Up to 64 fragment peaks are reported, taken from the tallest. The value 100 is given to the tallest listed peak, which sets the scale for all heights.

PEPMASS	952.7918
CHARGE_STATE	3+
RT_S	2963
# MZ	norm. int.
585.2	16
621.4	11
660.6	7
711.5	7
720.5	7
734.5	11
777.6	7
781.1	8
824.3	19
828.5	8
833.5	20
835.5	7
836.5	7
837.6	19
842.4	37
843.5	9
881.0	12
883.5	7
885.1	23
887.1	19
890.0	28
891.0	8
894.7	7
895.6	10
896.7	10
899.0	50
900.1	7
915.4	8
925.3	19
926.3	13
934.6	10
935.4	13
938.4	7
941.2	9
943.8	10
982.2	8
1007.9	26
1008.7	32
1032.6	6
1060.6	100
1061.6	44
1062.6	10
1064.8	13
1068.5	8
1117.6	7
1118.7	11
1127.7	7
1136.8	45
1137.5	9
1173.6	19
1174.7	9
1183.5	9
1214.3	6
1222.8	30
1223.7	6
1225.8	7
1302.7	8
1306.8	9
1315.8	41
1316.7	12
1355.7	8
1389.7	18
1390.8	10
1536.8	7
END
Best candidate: PEGEGDGSLPEDHFSELPQVDTILFK (prob. 99%)
Formula: C127H190N30O45
Monoisotopic mass: 2855.3501 Da
Bond coverage: 16 of 25
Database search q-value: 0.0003
Specificity: one end was not made by the enzyme
Residues the ladder does not order: P1-E2, G3-E4, G5-D6, G7-S8, P10-E11, P18-Q19, V20-D21, T22-I23, L24-F25
Peak labels: b6 at 585.2, y5 at 621.4, b14++ at 734.5, b9-H2O at 824.3, y14-H2O++ at 828.5, b16-H2O++ at 833.5, y7 at 835.5, y14++ at 837.6, b16++ or b9 at 842.4, b17-H2O++ at 890.0, b17++ at 899.0, b18-H2O++ at 938.4, y17++ at 1007.9, y9 at 1060.6, y9 isotope at 1061.6, y18++ at 1064.8, b11 at 1068.5, b21++ at 1118.7, y20-H2O++ at 1127.7, y20++ at 1136.8, y10 at 1173.6, y10 isotope at 1174.7, b12 at 1183.5, y22++ at 1222.8, b23++ at 1225.8, y11 at 1302.7, y24++ at 1315.8, b25++ at 1355.7, y12 at 1389.7, y12 isotope at 1390.8, y13 at 1536.8

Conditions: Experimental condition: run type: standard; material: synthetic tryptic peptide pool. Instrument: Orbitrap Fusion ETD, CID. Fragments were measured at unit resolution, so match them within 0.5 m/z. Source: synthetic peptides.